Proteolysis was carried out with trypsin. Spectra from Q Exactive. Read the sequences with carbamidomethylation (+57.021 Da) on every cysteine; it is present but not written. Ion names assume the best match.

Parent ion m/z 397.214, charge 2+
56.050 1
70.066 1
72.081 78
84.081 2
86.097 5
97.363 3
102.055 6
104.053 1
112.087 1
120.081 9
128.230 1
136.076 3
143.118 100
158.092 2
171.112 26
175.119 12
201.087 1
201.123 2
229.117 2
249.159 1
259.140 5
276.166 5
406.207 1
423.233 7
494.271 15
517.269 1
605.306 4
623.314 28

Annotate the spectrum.
175.119 = y1 +R, 276.166 = y2 +T, 423.233 = y3 +F, 494.271 = y4 +A, 623.314 = y5 +E, 171.112 = b2 +AV, 158.092 = y1-NH3, 259.140 = y2-NH3, 406.207 = y3-NH3, 605.306 = y5-H2O, 143.118 = a2, 201.087 = internal-EA, 201.123 = internal-VE-CO, 229.117 = internal-VE, 72.081 = imm V, 102.055 = imm E, 112.087 = imm R-NH3, 120.081 = imm F

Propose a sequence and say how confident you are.
AVEAFTR (99%)